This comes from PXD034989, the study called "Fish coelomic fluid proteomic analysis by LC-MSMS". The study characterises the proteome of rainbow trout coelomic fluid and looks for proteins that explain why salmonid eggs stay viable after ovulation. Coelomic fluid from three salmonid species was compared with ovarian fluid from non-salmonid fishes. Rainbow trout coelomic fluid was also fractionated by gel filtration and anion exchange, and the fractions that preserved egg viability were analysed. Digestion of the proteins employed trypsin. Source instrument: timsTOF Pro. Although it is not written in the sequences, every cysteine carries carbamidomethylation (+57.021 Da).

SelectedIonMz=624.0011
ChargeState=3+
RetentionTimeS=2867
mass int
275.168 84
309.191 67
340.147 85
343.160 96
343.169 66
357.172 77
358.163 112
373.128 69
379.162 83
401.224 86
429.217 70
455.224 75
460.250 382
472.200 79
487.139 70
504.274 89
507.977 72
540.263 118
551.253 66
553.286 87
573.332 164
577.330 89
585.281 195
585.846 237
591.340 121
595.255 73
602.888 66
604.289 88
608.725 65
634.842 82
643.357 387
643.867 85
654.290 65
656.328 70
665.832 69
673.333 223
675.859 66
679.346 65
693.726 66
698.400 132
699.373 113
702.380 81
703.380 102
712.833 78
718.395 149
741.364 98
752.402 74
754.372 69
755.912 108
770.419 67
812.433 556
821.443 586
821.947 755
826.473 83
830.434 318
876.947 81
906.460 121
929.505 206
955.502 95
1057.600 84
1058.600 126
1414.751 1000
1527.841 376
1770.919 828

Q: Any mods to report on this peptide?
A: The answer is no.

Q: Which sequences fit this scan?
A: VENLEDIKVQEINAQK
Estimated confidence: almost certain

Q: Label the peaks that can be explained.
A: [(275.168, "y_2"), (340.147, "internal LED-H2O"), (343.160, "b_3"), (358.163, "internal LED"), (460.250, "y_4"), (472.200, "internal NLED"), (573.332, "y_5"), (577.330, "y_10-NH3++"), (585.281, "b_5"), (585.846, "y_10++"), (634.842, "y_11-NH3++"), (643.357, "y_11++"), (699.373, "y_12-NH3++"), (702.380, "y_6"), (755.912, "y_13-NH3++"), (812.433, "y_7-H2O"), (821.443, "y_14++"), (821.947, "y_14++ iso1"), (830.434, "y_7"), (876.947, "y_15-H2O++"), (929.505, "y_8"), (1057.600, "y_9"), (1414.751, "y_12"), (1527.841, "y_13"), (1770.919, "y_15")]